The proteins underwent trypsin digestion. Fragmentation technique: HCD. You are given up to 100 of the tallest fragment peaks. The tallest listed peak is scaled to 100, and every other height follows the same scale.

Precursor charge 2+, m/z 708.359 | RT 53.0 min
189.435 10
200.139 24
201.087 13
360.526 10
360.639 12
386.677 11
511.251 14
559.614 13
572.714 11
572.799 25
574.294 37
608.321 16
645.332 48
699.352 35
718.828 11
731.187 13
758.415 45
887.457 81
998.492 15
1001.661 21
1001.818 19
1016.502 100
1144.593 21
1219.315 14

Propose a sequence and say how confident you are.
EAAKEELASGSPAR (almost certain, 99%)

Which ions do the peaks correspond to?
| m/z | ion |
|---|---|
| 1016.502 | y10 |
| 887.457 | y9 |
| 645.332 | y7 |
| 758.415 | y8 |
| 574.294 | y6 |
| 699.352 | prec-18^2 |
| 572.799 | y11^2 |
| 200.139 | int(AK) |
| 1144.593 | y11 |
| 608.321 | y12^2 |
| 998.492 | y10-18 |
| 511.251 | b5-18 |
| 201.087 | b2 |

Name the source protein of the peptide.
Outer membrane lipoprotein BamD-like domain-containing protein (CT0017, Q8KGF1), residues 260 to 273.

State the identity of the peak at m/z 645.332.
m/z: 645.332 | Ion: y7 | Description: the last 7 residues (ASGSPAR), charge 1+

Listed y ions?
y6, y7, y8, y9, y10, y11 and y12.